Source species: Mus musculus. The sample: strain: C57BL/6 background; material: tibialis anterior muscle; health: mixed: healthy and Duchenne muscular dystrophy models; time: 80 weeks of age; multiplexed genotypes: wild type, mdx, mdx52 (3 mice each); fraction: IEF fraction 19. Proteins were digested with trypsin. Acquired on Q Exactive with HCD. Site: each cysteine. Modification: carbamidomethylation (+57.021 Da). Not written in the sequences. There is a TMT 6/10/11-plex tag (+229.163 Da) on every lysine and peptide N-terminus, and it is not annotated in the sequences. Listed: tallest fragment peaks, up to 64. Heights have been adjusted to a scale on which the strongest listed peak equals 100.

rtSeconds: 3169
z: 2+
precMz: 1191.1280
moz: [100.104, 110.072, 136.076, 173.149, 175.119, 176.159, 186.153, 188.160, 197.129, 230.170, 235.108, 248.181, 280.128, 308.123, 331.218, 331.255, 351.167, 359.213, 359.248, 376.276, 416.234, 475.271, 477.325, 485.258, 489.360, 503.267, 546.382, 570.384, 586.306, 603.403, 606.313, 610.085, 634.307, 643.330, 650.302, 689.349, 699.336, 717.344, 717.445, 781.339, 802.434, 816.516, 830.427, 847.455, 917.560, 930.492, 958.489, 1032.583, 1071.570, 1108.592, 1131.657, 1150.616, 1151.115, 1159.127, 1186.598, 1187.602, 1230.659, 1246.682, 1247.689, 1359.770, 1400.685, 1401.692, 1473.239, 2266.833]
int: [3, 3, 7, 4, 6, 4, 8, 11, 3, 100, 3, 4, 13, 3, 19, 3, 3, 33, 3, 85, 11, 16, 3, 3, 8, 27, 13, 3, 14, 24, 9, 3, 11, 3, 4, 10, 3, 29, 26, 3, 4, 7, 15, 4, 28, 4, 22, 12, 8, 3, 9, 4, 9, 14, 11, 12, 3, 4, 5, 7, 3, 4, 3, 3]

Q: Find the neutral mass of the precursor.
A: A neutral mass of 2380.241 Da follows from (m/z − 1.00728) × 2.

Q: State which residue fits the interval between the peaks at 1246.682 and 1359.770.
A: Spacing 113.088 -> leucine or isoleucine (L/I), residue mass 113.084.

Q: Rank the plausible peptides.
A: EGSMM[+15.9949]LQIDVDTVNGGLK
Probability correct: 85%
Also possible: EGSM[+15.9949]MLQIDVDTVNGGLK (prob. 15%)

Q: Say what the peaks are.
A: 230.170 = tag ion | 376.276 = y(1) | 359.213 = b(1) | 717.344 = b(5)-CH4SO | 917.560 = y(7) | 503.267 = b(3) | 717.445 = y(5) | 603.403 = y(4) | 958.489 = b(7)-CH4SO | 331.218 = a(1) | 475.271 = a(3) | 830.427 = b(6)-CH4SO | 1159.127 = precursor-CH4SO++ | 546.382 = y(3) | 1187.602 = b(9)-CH4SO iso1 | 1032.583 = y(8) | 1186.598 = b(9)-CH4SO | 634.307 = b(4) | 416.234 = b(2) | 1131.657 = y(9) | 606.313 = a(4) | 1071.570 = b(8)-CH4SO | 489.360 = y(2) | 816.516 = y(6) | 1359.770 = y(11) | 1247.689 = y(10) iso1 | 1246.682 = y(10) | 1401.692 = b(11)-CH4SO iso1 | 1400.685 = b(11)-CH4SO | 485.258 = b(3)-H2O | 359.248 = y(1)-NH3 | 781.339 = b(5)

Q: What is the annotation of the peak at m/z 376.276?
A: The ion observed at m/z 376.276 is y(1). It represents the last residue (K), charge 1+.

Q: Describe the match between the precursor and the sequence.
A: Referenced to the computed m/z of 1191.1265, the error is +1.3 ppm.

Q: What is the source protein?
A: Methanethiol oxidase (Selenbp1, P17563), residues 420 to 437.

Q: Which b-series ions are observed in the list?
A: b1, b2, b3, b4 and b5.